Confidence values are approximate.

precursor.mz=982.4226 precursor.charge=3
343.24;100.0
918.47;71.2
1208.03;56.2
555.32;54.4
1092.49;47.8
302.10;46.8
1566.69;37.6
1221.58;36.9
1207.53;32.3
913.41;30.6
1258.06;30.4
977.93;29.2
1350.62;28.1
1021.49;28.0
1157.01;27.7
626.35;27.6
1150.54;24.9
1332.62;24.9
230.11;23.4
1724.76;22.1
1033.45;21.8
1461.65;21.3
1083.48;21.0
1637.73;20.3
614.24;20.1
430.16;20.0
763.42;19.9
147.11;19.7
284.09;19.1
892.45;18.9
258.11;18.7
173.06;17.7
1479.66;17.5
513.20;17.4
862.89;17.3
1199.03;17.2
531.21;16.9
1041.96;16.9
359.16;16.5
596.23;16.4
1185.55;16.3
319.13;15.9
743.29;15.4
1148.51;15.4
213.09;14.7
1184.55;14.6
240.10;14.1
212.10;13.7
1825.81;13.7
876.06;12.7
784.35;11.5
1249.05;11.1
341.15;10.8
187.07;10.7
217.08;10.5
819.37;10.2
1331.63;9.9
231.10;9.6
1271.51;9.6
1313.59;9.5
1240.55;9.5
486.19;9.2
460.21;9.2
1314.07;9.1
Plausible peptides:
1) DGEQTTETQETSASEEAEEEHAPDPVK isolated at M+1 (0.90)
Elemental formula: C118H182N32O56
Calculated monoisotopic mass: 2943.2377 Da
Bond coverage: 23 of 26
Observed mass: 2944.246 Da (M+1 peak)
Interpreted peaks: 343.24 (y(3)), 1208.03 (y(22) 2+ iso1), 555.32 (y(5)), 1092.49 (y(20) 2+), 302.10 (b(3)), 1566.69 (y(14)), 1221.58 (y(11)), 1207.53 (y(22) 2+), 913.41 (y(17) 2+), 1258.06 (y(23) 2+), 977.93 (y(18) 2+), 1350.62 (y(12)), 1021.49 (y(9)), 1157.01 (y(21) 2+), 626.35 (y(6)), 1150.54 (y(10)), 1332.62 (y(12)-H2O), 230.11 (int(QT)), 1724.76 (y(16)), 1033.45 (y(19)-NH3 2+), 1461.65 (y(13)-H2O), 1083.48 (y(20)-H2O 2+), 1637.73 (y(15)), 614.24 (b(6)-H2O), 430.16 (b(4)), 763.42 (y(7)), 147.11 (y(1)), 284.09 (b(3)-H2O), 892.45 (y(8)), 258.11 (int(EQ)), 173.06 (b(2)), 1479.66 (y(13)), 513.20 (b(5)-H2O), 862.89 (y(16) 2+), 1199.03 (y(22)-NH3 2+), 531.21 (b(5)), 1041.96 (y(19) 2+), 359.16 (int(EQT)), 743.29 (b(7)-H2O), 1148.51 (y(21)-NH3 2+), 213.09 (int(PD)), 240.10 (int(EQ-H2O)), 212.10 (int(QT-H2O)), 1825.81 (y(17)), 1249.05 (y(23)-H2O 2+), 341.15 (int(EQT-H2O)), 187.07 (int(GE)), 217.08 (int(SE)), 819.37 (y(15) 2+), 231.10 (int(TE)), 1313.59 (y(24)-NH3 2+), 460.21 (int(EQTT))

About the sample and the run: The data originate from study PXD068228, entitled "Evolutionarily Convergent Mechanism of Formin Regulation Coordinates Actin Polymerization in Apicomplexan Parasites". The material is from Toxoplasma gondii ME49. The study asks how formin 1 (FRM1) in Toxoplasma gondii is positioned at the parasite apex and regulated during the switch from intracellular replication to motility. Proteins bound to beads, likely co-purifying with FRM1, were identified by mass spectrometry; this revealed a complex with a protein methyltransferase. Sample details: strain: ME49; extract: in-gel tryptic digest. The digestion used trypsin. Instrument of acquisition: Orbitrap Eclipse.